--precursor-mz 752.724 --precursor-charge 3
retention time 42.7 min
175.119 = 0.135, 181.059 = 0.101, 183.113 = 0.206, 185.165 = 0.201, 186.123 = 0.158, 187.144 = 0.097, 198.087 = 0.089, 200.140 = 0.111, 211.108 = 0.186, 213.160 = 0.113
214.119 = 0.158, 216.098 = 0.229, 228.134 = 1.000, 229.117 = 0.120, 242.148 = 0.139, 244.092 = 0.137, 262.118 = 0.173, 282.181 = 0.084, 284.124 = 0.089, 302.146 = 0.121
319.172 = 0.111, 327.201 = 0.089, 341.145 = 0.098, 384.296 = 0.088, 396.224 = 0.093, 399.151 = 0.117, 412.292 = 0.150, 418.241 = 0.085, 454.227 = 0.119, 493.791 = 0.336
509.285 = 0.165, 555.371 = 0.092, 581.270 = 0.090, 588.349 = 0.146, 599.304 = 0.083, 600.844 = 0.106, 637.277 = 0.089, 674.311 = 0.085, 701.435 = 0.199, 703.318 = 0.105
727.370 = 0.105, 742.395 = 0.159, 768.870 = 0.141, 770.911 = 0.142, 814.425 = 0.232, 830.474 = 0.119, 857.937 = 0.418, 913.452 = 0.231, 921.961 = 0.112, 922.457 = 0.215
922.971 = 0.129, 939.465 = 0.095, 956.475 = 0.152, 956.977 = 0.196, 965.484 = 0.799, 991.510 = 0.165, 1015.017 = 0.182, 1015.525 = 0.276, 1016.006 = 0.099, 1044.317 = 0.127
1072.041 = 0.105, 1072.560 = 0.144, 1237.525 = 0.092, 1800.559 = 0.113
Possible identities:
1. INVSQSSGPGEVDREIGLVGSR (99%)
Modifications: none
Molecular formula: C93H158N30O35
Calculated monoisotopic mass: 2255.1506 Da
Explained intensity: 69%
Bonds covered: 16 of 21
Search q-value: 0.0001
Protein match: Far upstream element-binding protein 2 (MMYC01_201497, A0A175WEF1)
Residues: 443-464
Stretches of unproven order: P9-E11, V12-D13, G17-L18, G20-S21
Marked peaks:
mz,ion
175.119,y(1)
319.172,y(3)
418.241,y(4)
588.349,y(6)
701.435,y(7)
830.474,y(8)
493.791,y(9)++
600.844,y(11)++
742.395,y(14)++
770.911,y(15)++
814.425,y(16)++
857.937,y(17)++
921.961,y(18)++
965.484,y(19)++
1015.017,y(20)++
1072.041,y(21)++
228.134,b(2)
327.201,b(3)
302.146,y(3)-NH3
913.452,y(18)-NH3++
956.475,y(19)-H2O++
956.977,y(19)-NH3++
211.108,b(2)-NH3
396.224,b(4)-H2O
200.140,a(2)
185.165,int LV-CO
186.123,int NV-CO
198.087,int SQ-H2O
213.160,int LV
214.119,int NV
216.098,int SQ
229.117,int EV
284.124,int PGE
341.145,int GPGE
922.457,y(18)++ iso1
1015.525,y(20)++ iso1

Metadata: The sample material stems from Madurella mycetomatis. Recorded for this sample: strain: MM55; material: mycelia; treatment: iron limitation; time: 7 days; medium: iron-deplete yeast nitrogen base with glucose and glutamine, pH 6.5; extract: SDS lysate, FASP tryptic digest. Proteins were digested with trypsin. MS/MS on Q Exactive, fragmentation by HCD.